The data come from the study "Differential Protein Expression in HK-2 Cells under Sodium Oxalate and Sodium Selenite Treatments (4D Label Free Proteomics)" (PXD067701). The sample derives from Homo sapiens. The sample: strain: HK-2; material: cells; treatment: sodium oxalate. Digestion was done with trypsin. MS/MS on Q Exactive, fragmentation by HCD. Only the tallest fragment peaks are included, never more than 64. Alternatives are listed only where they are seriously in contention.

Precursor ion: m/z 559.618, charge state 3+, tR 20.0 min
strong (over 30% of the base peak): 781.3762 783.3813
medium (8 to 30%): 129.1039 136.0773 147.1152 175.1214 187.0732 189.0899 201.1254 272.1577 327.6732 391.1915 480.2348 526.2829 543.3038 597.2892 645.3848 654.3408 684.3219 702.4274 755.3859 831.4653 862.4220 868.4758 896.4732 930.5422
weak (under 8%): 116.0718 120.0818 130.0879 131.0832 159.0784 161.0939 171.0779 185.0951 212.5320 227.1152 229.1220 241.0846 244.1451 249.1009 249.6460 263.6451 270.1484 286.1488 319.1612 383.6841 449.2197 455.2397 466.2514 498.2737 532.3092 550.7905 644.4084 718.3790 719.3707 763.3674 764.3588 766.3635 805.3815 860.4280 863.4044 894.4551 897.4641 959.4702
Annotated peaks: y1 at 175.1214, y3 at 466.2514, y4 at 597.2892, y5 at 684.3219, y6 at 781.3762, y6++ at 391.1915, y7 at 894.4551, b2 at 244.1451, b4 at 455.2397, b5 at 526.2829, b5++ at 263.6451, b6 at 654.3408, b6++ at 327.6732, b7 at 783.3813, b8 at 896.4732, y2-NH3 at 286.1488, y3-NH3 at 449.2197, y6-H2O at 763.3674, y6-NH3 at 764.3588, b2-NH3 at 227.1152, b6-NH3++ at 319.1612, b7-NH3 at 766.3635, b7-NH3++ at 383.6841, a7 at 755.3859, a8 at 868.4758, int PS at 185.0951, immonium Y at 136.0773
Proposed sequence: SRPNAQELPSMYQR [99%]
Organism: Homo sapiens
Precursor neutral mass: 1675.832 Da
Peptide ends: one end was not made by the enzyme
Order not fixed by the main ion series: S1-R2, P3-N4, Y12-Q13